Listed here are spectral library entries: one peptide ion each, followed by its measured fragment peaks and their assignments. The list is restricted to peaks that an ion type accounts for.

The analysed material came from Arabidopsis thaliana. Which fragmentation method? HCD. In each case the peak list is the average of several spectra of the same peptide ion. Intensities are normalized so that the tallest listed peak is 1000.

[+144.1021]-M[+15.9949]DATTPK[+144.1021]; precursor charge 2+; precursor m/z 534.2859
145.108 | 191 tag ion;
291.215 | 261 y(1);
292.145 | 27 b(1);
343.173 | 219 b(2)-64;
370.257 | 36 y(2)-18;
388.267 | 1000 y(2);
407.172 | 62 b(2);
414.210 | 89 b(3)-64;
471.301 | 30 y(3)-18;
478.209 | 19 b(3);
489.314 | 60 y(3);
502.286 | 140 parent-64^2;
515.257 | 23 b(4)-64;
561.247 | 16 b(4)-18;
590.363 | 33 y(4);
616.306 | 22 b(5)-64;
661.399 | 72 y(5);
776.425 | 47 y(6)
How sure: almost certain

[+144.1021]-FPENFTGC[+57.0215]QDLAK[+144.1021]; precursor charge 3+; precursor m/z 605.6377
133.043 | 254 imm C(cam);
145.108 | 430 tag ion;
218.060 | 107 int GC[+57.0215];
227.103 | 136 int PE;
291.216 | 1000 y(1);
292.179 | 266 b(1);
341.146 | 288 int PEN;
362.253 | 899 y(2);
475.337 | 369 y(3);
518.272 | 152 b(3);
590.363 | 212 y(4);
632.317 | 451 b(4)
How sure: almost certain

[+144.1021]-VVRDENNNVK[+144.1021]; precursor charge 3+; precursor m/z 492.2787
145.109 | 857 tag ion;
216.184 | 143 a(1);
244.178 | 238 b(1);
250.177 | 76 b(3)^2;
274.188 | 51 y(1)-17;
291.216 | 1000 y(1);
307.691 | 241 b(4)^2;
343.246 | 72 b(2);
372.216 | 90 b(5)^2;
372.267 | 60 y(2)-18;
390.284 | 212 y(2);
429.236 | 74 b(6)^2;
482.323 | 55 b(3)-17;
486.257 | 131 b(7)^2;
486.605 | 82 parent-17^3;
504.329 | 71 y(3);
597.347 | 132 b(4)-17;
614.367 | 52 b(4);
839.464 | 47 b(6)-18;
857.451 | 51 b(6);
971.507 | 54 b(7);
1085.542 | 45 b(8)
How sure: almost certain